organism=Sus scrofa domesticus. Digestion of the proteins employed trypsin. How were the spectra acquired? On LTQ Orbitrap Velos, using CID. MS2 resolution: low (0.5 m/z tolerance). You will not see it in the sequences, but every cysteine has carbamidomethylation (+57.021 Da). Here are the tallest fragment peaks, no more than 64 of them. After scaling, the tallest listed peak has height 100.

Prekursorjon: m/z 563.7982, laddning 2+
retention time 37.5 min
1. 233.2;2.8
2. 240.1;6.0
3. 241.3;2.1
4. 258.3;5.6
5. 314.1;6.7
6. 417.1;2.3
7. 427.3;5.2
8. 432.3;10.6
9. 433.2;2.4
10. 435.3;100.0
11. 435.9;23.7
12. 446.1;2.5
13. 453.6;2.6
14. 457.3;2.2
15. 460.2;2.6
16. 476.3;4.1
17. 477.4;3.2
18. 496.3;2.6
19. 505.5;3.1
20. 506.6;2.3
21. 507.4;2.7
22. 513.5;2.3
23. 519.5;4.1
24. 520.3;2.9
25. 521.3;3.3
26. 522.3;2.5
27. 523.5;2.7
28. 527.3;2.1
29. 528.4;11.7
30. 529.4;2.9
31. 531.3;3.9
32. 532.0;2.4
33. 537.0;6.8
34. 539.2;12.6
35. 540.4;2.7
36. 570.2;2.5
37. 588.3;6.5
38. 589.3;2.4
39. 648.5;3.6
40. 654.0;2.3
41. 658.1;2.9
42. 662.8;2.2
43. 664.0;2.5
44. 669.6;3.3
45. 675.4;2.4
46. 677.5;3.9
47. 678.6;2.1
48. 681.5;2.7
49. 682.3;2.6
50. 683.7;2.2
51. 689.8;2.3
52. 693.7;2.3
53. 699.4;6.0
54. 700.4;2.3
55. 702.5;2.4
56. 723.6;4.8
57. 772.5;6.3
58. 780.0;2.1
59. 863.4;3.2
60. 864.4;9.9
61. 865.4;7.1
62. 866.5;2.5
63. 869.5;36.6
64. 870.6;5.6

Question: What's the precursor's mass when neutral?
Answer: It is 1125.582 Da, since (m/z − 1.00728) × 2 gives that value.

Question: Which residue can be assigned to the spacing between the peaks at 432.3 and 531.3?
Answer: The gap comes to 99.0. The residue that fits is valine (V), residue mass 99.1.

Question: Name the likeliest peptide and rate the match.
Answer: {"EQPPSGVWVK": "near certain, 99%"}

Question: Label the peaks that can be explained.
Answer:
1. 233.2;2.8 [?]
2. 240.1;6.0 [b2-H2O]
3. 241.3;2.1 [?]
4. 258.3;5.6 [?]
5. 314.1;6.7 [?]
6. 417.1;2.3 [?]
7. 427.3;5.2 [?]
8. 432.3;10.6 [y3]
9. 433.2;2.4 [y3 isotope]
10. 435.3;100.0 [y8^2+ or b4-NH3]
11. 435.9;23.7 [?]
12. 446.1;2.5 [?]
13. 453.6;2.6 [?]
14. 457.3;2.2 [?]
15. 460.2;2.6 [?]
16. 476.3;4.1 [?]
17. 477.4;3.2 [?]
18. 496.3;2.6 [?]
19. 505.5;3.1 [?]
20. 506.6;2.3 [?]
21. 507.4;2.7 [?]
22. 513.5;2.3 [?]
23. 519.5;4.1 [?]
24. 520.3;2.9 [?]
25. 521.3;3.3 [b5-H2O]
26. 522.3;2.5 [?]
27. 523.5;2.7 [?]
28. 527.3;2.1 [?]
29. 528.4;11.7 [?]
30. 529.4;2.9 [?]
31. 531.3;3.9 [y4]
32. 532.0;2.4 [?]
33. 537.0;6.8 [?]
34. 539.2;12.6 [b5]
35. 540.4;2.7 [b5 isotope]
36. 570.2;2.5 [?]
37. 588.3;6.5 [y5]
38. 589.3;2.4 [y5 isotope]
39. 648.5;3.6 [?]
40. 654.0;2.3 [?]
41. 658.1;2.9 [?]
42. 662.8;2.2 [?]
43. 664.0;2.5 [?]
44. 669.6;3.3 [?]
45. 675.4;2.4 [y6]
46. 677.5;3.9 [?]
47. 678.6;2.1 [?]
48. 681.5;2.7 [?]
49. 682.3;2.6 [?]
50. 683.7;2.2 [?]
51. 689.8;2.3 [?]
52. 693.7;2.3 [?]
53. 699.4;6.0 [?]
54. 700.4;2.3 [?]
55. 702.5;2.4 [?]
56. 723.6;4.8 [?]
57. 772.5;6.3 [y7]
58. 780.0;2.1 [?]
59. 863.4;3.2 [b8-H2O]
60. 864.4;9.9 [b8-NH3]
61. 865.4;7.1 [?]
62. 866.5;2.5 [?]
63. 869.5;36.6 [y8]
64. 870.6;5.6 [y8 isotope]

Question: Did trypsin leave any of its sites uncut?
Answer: Zero missed sites.

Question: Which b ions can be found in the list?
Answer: b5.